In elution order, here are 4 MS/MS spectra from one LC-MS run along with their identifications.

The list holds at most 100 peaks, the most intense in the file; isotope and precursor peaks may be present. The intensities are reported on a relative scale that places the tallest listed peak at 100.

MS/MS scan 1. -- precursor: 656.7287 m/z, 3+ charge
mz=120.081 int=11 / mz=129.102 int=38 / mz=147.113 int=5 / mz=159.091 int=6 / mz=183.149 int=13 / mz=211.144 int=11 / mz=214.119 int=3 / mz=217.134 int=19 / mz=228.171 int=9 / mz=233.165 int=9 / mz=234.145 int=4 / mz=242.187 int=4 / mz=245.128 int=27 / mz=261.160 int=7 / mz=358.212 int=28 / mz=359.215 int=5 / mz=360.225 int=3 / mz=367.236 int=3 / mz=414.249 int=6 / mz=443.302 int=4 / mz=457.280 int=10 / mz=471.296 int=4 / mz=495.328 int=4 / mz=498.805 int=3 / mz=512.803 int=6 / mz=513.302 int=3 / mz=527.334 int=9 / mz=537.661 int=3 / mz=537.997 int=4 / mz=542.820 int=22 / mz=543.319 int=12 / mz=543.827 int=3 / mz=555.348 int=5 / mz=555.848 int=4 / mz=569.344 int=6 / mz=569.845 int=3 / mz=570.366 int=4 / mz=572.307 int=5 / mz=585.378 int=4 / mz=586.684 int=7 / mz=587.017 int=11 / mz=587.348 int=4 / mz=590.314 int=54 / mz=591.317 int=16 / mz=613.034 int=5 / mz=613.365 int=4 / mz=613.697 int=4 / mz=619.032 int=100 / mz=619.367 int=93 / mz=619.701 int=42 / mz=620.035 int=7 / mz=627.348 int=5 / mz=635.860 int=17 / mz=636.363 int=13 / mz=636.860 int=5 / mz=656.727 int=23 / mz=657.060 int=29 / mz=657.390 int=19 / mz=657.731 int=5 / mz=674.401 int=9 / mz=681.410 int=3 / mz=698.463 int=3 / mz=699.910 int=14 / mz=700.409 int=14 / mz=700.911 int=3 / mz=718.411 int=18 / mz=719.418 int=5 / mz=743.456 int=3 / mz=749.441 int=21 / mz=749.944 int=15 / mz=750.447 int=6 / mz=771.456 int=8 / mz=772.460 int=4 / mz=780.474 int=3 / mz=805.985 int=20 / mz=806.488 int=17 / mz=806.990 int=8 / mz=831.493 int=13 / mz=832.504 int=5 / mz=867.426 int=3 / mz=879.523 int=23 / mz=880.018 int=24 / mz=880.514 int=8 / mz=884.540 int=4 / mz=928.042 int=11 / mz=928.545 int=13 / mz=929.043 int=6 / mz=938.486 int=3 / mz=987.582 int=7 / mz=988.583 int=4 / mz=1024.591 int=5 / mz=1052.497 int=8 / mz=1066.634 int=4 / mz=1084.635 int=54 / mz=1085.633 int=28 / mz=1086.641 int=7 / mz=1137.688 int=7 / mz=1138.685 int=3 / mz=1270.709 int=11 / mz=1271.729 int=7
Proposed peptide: IPFIVKWPGVIKPGTTSK - 0.99
Explained intensity: 92%; Taxon: Akkermansia muciniphila; Precursor neutral mass: 1967.164 Da
What each peak is:
120.081: imm. F
129.102: y1-H2O
147.113: y1
159.091: imm. W
183.149: a2
211.144: b2
217.134: internal PF-CO
228.171: internal VK
233.165: internal FI-CO
234.145: y2
242.187: internal IK
245.128: internal PF
261.160: internal FI
358.212: b3
359.215: b3 isotope
360.225: internal FIV
367.236: internal PGVI
414.249: internal VKW
443.302: a4
457.280: internal PFIV
471.296: b4
495.328: internal PGVIK
527.334: internal IVKW
537.661: y15³⁺
537.997: y15³⁺ isotope
542.820: y11²⁺
543.319: y11²⁺ isotope
569.344: b10²⁺
569.845: b10²⁺ isotope
570.366: b5
572.307: y6-H2O
585.378: internal PFIVK
586.684: y16³⁺
587.017: y16³⁺ isotope
587.348: y16³⁺ 2nd isotope
590.314: y6
591.317: y6 isotope
619.032: y17³⁺
619.367: y17³⁺ isotope
619.701: y17³⁺ 2nd isotope
620.035: y17³⁺ 3rd isotope
627.348: y12-NH3²⁺
635.860: y12²⁺
636.363: y12²⁺ isotope
636.860: y12²⁺ 2nd isotope
656.727: precursor³⁺
657.060: precursor³⁺ isotope
657.390: precursor³⁺ 2nd isotope
698.463: b6
699.910: y13²⁺
700.409: y13²⁺ isotope
700.911: y13²⁺ 2nd isotope
718.411: y7
719.418: y7 isotope
749.441: y14²⁺
749.944: y14²⁺ isotope
750.447: y14²⁺ 2nd isotope
771.456: internal PFIVKW
772.460: internal PFIVKW isotope
805.985: y15²⁺
806.488: y15²⁺ isotope
806.990: y15²⁺ 2nd isotope
831.493: y8
879.523: y16²⁺
880.018: y16²⁺ isotope
880.514: y16²⁺ 2nd isotope
884.540: b7
928.042: y17²⁺
928.545: y17²⁺ isotope
929.043: y17²⁺ 2nd isotope
987.582: y10
988.583: y10 isotope
1066.634: y11-H2O
1084.635: y11
1085.633: y11 isotope
1086.641: y11 2nd isotope
1137.688: b10
1138.685: b10 isotope
1270.709: y12

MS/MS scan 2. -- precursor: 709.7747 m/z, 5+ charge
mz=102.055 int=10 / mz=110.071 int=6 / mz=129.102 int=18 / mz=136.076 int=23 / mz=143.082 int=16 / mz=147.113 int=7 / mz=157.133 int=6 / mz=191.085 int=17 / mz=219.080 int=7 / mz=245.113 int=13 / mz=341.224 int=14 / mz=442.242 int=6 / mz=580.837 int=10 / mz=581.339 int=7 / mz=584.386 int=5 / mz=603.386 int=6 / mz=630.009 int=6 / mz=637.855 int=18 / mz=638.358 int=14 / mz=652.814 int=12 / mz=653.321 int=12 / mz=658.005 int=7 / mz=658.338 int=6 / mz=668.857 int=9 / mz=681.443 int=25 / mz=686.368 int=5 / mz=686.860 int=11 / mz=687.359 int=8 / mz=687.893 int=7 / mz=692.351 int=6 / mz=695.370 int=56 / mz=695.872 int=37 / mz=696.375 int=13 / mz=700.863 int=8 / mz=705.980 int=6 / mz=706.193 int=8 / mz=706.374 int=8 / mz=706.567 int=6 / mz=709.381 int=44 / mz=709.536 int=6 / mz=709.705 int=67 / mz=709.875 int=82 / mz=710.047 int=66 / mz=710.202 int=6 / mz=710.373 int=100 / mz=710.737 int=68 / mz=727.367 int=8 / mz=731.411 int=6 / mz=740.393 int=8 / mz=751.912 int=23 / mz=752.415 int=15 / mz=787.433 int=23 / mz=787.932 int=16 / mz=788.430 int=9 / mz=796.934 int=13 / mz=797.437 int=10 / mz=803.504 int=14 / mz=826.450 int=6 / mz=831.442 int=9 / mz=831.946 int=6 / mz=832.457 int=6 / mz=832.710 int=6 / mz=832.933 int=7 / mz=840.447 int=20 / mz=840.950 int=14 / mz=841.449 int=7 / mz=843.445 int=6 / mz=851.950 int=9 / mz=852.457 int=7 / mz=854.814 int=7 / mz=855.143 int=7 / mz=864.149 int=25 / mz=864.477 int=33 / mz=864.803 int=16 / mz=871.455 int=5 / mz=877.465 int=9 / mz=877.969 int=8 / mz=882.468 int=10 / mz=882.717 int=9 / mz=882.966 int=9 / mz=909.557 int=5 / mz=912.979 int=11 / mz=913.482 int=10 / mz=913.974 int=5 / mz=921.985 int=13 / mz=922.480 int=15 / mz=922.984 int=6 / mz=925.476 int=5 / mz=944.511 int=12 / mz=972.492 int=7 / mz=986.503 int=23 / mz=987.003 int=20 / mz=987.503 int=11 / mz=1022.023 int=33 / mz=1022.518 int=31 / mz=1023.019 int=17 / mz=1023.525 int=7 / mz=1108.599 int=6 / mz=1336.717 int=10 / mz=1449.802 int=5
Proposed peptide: SMANGLRELKHELLSYEAIDNGNSVTVKQSIK - 0.99
Explained intensity: 46%; Taxon: Akkermansia muciniphila; Precursor neutral mass: 3543.837 Da
What each peak is:
102.055: imm. E
110.071: imm. H
129.102: y1-H2O
136.076: imm. Y
147.113: y1
191.085: a2
219.080: b2
580.837: y11²⁺
581.339: y11²⁺ isotope
603.386: y5
637.855: y12²⁺
638.358: y12²⁺ isotope
658.005: b17³⁺
658.338: b17³⁺ isotope
686.368: y13-H2O²⁺
686.860: y13-NH3²⁺
687.359: y13-NH3²⁺ isotope
695.370: y13²⁺
695.872: y13²⁺ isotope
696.375: y13²⁺ 2nd isotope
706.374: precursor-NH3⁵⁺
740.393: b13²⁺
751.912: y14²⁺
752.415: y14²⁺ isotope
787.433: y15²⁺
787.932: y15²⁺ isotope
788.430: y15²⁺ 2nd isotope
796.934: b14²⁺
797.437: b14²⁺ isotope
803.504: y7
831.442: b15-H2O²⁺
831.946: b15-H2O²⁺ isotope
840.447: b15²⁺
840.950: b15²⁺ isotope
841.449: b15²⁺ 2nd isotope
843.445: y16-NH3²⁺
851.950: y16²⁺
852.457: y16²⁺ isotope
912.979: b16-H2O²⁺
913.482: b16-H2O²⁺ isotope
921.985: b16²⁺
922.480: b16²⁺ isotope
922.984: b16²⁺ 2nd isotope
972.492: b9
986.503: b17²⁺
987.003: b17²⁺ isotope
987.503: b17²⁺ 2nd isotope
1022.023: b18²⁺
1022.518: b18²⁺ isotope
1023.019: b18²⁺ 2nd isotope
1023.525: b18²⁺ 3rd isotope
Probably mixed in: VRPLILDGEDLDLPPALRK (3+), giving y5 584.386, y6 681.443, y8 909.557, b10 1108.599, b12 1336.717, b13 1449.802

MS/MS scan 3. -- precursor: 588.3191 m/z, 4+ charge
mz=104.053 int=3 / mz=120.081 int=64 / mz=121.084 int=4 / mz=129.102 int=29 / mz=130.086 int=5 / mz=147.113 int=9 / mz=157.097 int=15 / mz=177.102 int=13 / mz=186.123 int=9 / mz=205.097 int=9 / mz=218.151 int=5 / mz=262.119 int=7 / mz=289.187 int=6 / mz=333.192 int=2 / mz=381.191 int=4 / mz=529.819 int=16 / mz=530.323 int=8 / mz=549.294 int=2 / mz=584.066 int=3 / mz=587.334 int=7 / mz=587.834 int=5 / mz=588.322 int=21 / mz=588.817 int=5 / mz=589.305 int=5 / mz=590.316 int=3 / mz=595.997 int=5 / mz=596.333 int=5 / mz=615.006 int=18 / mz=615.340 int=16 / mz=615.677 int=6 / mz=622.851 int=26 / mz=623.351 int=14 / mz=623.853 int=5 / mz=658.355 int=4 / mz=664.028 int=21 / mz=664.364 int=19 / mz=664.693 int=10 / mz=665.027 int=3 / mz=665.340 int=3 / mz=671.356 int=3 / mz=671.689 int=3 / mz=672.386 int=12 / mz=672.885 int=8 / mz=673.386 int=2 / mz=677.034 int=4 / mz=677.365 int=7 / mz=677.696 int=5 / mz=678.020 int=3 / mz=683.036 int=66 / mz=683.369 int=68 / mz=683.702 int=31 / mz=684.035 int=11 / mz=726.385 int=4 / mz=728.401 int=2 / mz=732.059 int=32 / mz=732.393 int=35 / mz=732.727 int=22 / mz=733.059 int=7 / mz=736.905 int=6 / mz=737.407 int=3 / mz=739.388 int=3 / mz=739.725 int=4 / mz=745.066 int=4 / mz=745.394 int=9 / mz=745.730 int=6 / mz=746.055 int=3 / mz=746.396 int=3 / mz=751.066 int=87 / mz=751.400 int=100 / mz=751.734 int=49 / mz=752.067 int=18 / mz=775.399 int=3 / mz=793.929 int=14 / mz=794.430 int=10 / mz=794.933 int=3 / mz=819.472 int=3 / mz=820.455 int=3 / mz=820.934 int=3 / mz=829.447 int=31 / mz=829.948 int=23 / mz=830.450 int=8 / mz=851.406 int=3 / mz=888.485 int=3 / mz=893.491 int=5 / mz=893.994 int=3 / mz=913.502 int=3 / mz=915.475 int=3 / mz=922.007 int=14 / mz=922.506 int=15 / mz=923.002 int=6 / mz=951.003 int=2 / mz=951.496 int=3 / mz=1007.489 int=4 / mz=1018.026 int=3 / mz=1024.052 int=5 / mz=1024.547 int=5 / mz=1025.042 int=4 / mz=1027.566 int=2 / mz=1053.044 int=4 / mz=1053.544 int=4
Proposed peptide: VGFGFGKANEVADAIRKATEAAK - 0.99
Explained intensity: 89%; Taxon: Akkermansia muciniphila; Precursor neutral mass: 2349.247 Da
What each peak is:
120.081: imm. F
121.084: imm. F isotope
129.102: a2
130.086: y1-NH3
147.113: y1
157.097: b2
177.102: internal GF-CO
186.123: internal GK
205.097: internal GF
218.151: y2
262.119: internal GFG
289.187: y3
333.192: internal FGK
529.819: y10²⁺
530.323: y10²⁺ isotope
549.294: y21⁴⁺
584.066: precursor-NH3⁴⁺
588.322: precursor⁴⁺
590.316: y6
595.997: y17³⁺
596.333: y17³⁺ isotope
615.006: y18³⁺
615.340: y18³⁺ isotope
615.677: y18³⁺ 2nd isotope
622.851: y12²⁺
623.351: y12²⁺ isotope
623.853: y12²⁺ 2nd isotope
664.028: y19³⁺
664.364: y19³⁺ isotope
664.693: y19³⁺ 2nd isotope
665.027: y19³⁺ 3rd isotope
672.386: y13²⁺
672.885: y13²⁺ isotope
673.386: y13²⁺ 2nd isotope
683.036: y20³⁺
683.369: y20³⁺ isotope
683.702: y20³⁺ 2nd isotope
684.035: y20³⁺ 3rd isotope
728.401: y14-NH3²⁺
732.059: y21³⁺
732.393: y21³⁺ isotope
732.727: y21³⁺ 2nd isotope
733.059: y21³⁺ 3rd isotope
736.905: y14²⁺
737.407: y14²⁺ isotope
751.066: y22³⁺
751.400: y22³⁺ isotope
751.734: y22³⁺ 2nd isotope
752.067: y22³⁺ 3rd isotope
793.929: y15²⁺
794.430: y15²⁺ isotope
794.933: y15²⁺ 2nd isotope
820.934: y16-NH3²⁺
829.447: y16²⁺
829.948: y16²⁺ isotope
830.450: y16²⁺ 2nd isotope
893.491: y17²⁺
893.994: y17²⁺ isotope
913.502: y18-NH3²⁺
922.007: y18²⁺
922.506: y18²⁺ isotope
923.002: y18²⁺ 2nd isotope
1007.489: b10
1024.052: y20²⁺
1024.547: y20²⁺ isotope
1025.042: y20²⁺ 2nd isotope

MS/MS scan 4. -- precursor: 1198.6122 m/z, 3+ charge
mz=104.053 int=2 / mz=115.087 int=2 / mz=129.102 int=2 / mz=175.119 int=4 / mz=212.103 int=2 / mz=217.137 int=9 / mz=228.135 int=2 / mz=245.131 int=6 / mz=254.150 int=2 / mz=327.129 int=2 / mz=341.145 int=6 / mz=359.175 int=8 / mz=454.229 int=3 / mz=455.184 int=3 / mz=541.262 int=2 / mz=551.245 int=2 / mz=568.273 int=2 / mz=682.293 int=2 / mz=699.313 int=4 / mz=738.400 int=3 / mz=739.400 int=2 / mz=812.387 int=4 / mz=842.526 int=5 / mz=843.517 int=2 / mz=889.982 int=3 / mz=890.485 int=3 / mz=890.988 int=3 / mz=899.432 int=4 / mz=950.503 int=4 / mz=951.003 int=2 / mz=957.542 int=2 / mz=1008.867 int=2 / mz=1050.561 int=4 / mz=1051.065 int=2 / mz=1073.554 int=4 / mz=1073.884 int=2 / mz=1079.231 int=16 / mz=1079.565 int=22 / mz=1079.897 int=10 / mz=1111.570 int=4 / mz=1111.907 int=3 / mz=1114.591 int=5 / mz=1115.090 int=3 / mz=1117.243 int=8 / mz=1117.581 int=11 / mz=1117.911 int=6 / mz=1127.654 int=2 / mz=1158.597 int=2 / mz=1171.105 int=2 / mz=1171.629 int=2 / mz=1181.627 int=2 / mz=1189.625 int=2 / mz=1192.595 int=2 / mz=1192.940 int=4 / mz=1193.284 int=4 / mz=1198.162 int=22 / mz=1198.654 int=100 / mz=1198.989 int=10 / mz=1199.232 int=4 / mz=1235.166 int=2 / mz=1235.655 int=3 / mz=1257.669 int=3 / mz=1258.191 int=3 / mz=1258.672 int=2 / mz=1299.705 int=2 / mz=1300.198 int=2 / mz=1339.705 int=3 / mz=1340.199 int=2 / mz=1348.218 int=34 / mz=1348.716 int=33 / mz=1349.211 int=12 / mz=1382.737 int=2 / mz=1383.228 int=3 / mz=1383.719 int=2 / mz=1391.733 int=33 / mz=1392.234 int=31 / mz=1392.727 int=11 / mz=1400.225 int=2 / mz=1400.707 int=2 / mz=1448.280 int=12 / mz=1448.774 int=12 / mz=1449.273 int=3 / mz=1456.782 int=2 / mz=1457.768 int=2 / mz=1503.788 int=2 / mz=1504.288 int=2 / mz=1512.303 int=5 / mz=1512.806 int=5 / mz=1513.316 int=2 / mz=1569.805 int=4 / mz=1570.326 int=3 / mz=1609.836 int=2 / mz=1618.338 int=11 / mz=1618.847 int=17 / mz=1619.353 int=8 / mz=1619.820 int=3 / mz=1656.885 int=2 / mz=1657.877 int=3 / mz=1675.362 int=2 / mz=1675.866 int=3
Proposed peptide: MINPDQLSPEQIQSIRTWAEEGLDLNAIQKR - 0.90
Explained intensity: 67%; Taxon: Akkermansia muciniphila; Precursor neutral mass: 3592.815 Da
What each peak is:
104.053: imm. M
175.119: y1
212.103: internal NP
217.137: a2
228.135: internal IN
245.131: b2
327.129: internal NPD
341.145: internal PDQ
359.175: b3
454.229: internal PDQL
541.262: internal PDQLS
682.293: b6-NH3
699.313: b6
812.387: b7
842.526: y7
899.432: b8
950.503: y16²⁺
951.003: y16²⁺ isotope
957.542: y8
1050.561: y18²⁺
1051.065: y18²⁺ isotope
1079.231: y28³⁺
1079.565: y28³⁺ isotope
1079.897: y28³⁺ 2nd isotope
1114.591: y19²⁺
1115.090: y19²⁺ isotope
1117.243: y29³⁺
1117.581: y29³⁺ isotope
1117.911: y29³⁺ 2nd isotope
1127.654: y10
1192.595: precursor-H2O³⁺
1192.940: precursor-H2O³⁺ isotope
1193.284: precursor-H2O³⁺ 2nd isotope
1235.166: y21²⁺
1299.705: y22²⁺
1300.198: y22²⁺ isotope
1339.705: y23-NH3²⁺
1340.199: y23-NH3²⁺ isotope
1348.218: y23²⁺
1348.716: y23²⁺ isotope
1349.211: y23²⁺ 2nd isotope
1382.737: y24-H2O²⁺
1383.228: y24-H2O²⁺ isotope
1383.719: y24-H2O²⁺ 2nd isotope
1391.733: y24²⁺
1392.234: y24²⁺ isotope
1392.727: y24²⁺ 2nd isotope
1448.280: y25²⁺
1448.774: y25²⁺ isotope
1449.273: y25²⁺ 2nd isotope
1456.782: y13
1503.788: y26-NH3²⁺
1504.288: y26-NH3²⁺ isotope
1512.303: y26²⁺
1512.806: y26²⁺ isotope
1513.316: y26²⁺ 2nd isotope
1569.805: y27²⁺
1609.836: y28-NH3²⁺
1618.338: y28²⁺
1618.847: y28²⁺ isotope
1619.353: y28²⁺ 2nd isotope
1675.362: y29²⁺
1675.866: y29²⁺ isotope

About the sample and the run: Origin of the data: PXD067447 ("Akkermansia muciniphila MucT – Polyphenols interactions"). Source species: Akkermansia muciniphila ATCC BAA-835. Conditions of this sample: strain: MucT (ATCC BAA-835); material: cells; medium: basal medium; treatment: vehicle control; time: 21 h. enzyme=trypsin. Fragmentation was carried out by HCD, with Orbitrap Exploris 480 as the instrument.